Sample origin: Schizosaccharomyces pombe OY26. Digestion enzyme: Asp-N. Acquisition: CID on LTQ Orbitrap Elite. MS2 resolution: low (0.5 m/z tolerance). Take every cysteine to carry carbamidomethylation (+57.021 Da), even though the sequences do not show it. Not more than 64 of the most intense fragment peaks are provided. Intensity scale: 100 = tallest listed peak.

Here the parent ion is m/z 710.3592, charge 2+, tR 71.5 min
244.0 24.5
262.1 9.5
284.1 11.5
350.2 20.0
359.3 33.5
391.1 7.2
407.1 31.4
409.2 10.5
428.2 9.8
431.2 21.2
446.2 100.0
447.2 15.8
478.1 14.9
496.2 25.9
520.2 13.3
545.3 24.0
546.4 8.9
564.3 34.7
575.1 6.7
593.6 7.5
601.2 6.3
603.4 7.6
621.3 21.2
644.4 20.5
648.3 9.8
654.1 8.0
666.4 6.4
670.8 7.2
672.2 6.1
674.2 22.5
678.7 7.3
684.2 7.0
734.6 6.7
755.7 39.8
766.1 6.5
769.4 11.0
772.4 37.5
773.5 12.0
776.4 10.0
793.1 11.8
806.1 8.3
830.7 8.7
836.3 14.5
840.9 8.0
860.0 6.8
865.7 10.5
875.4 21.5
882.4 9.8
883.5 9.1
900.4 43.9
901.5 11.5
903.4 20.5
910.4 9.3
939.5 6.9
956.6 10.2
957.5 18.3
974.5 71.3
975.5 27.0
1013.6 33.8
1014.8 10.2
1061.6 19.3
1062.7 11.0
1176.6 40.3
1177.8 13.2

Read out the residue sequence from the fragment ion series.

A neutral mass of 1418.704 Da follows from the precursor at m/z 710.3592 with charge 2+.

Start at 19.018 (water plus a proton) and follow the y series from the C-terminus:
y2 262.1: +243.1 = a mass that would fit D + K/Q, or E + N, or G + W, or R + S
y3 359.3: +97.2 = P
y4 446.2: +86.9 = S
y5 545.3: +99.1 = V
y6 644.4: +99.1 = V
y7 772.4: +128.0 = K/Q
y8 900.4: +128.0 = K/Q
y9 1013.6: +113.2 = L/I
y10 1176.6: +163.0 = Y
From the final y ion to the whole peptide (MH+): 243.1 = a mass that would fit D + K/Q, or E + N, or G + W, or R + S

From the N-terminus, the b series, with one proton (1.007) as its origin:
b2 244.0: +243.0 = a mass that would fit D + K/Q, or E + N, or G + W, or R + S
b3 407.1: +163.1 = Y
b4 520.2: +113.1 = L/I
b5 648.3: +128.1 = K/Q
b6 776.4: +128.1 = K/Q
b7 875.4: +99.0 = V
b8 974.5: +99.1 = V
b9 1061.6: +87.1 = S
From the last b ion to the whole peptide (MH+ - H2O): 340.1 = an unresolved gap

Together the steps give [243.0]YL(K/Q)(K/Q)VVSP[243.1], with each open stretch written as its mass. Read L as L or I.

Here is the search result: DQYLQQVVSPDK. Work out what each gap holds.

DQ accounts for the 243.0 gap (calc. 243.086).
DK accounts for the 243.1 gap (calc. 243.122).
The peptide's calculated mass is 1418.704 Da.

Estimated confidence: high
Fragment ions: 244.0: b2; 262.1: y2; 359.3: y3; 407.1: b3; 428.2: y4-H2O; 446.2: y4; 447.2: y4 M+1; 520.2: b4; 545.3: y5; 546.4: y5 M+1; 644.4: y6; 648.3: b5; 772.4: y7; 773.5: y7 M+1; 776.4: b6; 875.4: b7; 882.4: y8-H2O; 900.4: y8; 901.5: y8 M+1; 957.5: b8-NH3; 974.5: b8; 975.5: b8 M+1; 1013.6: y9; 1014.8: y9 M+1; 1061.6: b9; 1062.7: b9 M+1; 1176.6: y10; 1177.8: y10 M+1